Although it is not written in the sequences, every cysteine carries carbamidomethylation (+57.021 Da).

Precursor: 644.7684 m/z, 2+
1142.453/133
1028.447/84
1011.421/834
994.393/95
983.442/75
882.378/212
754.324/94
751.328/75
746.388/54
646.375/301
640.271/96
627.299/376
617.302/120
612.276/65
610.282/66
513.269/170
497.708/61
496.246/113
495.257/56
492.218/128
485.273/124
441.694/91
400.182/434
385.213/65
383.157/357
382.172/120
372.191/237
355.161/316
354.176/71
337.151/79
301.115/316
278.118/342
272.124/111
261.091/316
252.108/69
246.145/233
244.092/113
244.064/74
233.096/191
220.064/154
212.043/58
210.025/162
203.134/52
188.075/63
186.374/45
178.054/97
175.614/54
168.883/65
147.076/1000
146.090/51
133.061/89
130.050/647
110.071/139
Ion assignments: [(110.071, "Imm-H"), (130.050, "y1-NH3"), (147.076, "y1"), (233.096, "a2"), (252.108, "internal HN"), (261.091, "b2"), (278.118, "y2"), (441.694, "b7^2+"), (497.708, "b8-NH3^2+"), (640.271, "b5"), (754.324, "b6"), (882.378, "b7"), (994.393, "b8-NH3"), (1011.421, "b8"), (1028.447, "y8"), (1142.453, "b9")]
Possible sequences:
1) MEELHNQEMQ (0.99)
Chemical formula: C51H81N15O20S2
Precursor error: -0.1 ppm
Intensity explained: 46%
Bond coverage: 6 of 9
Protein match: Splicing factor, proline- and glutamine-rich (SFPQ, P23246)
Neutral mass: 1287.522 Da
Cleavage: one end was not made by the enzyme

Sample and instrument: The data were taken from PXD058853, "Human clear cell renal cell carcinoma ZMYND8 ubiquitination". The origin of the sample is Homo sapiens. Sample details: strain: HEK293T; material: cell lysate immunoprecipitate; genotype: overexpression of tagged ZMYND8, ubiquitin and SPOP. Cleavage enzyme: trypsin. Data were collected on LTQ Orbitrap Elite. Charge deconvolution was applied to those fragments whose charge was readable.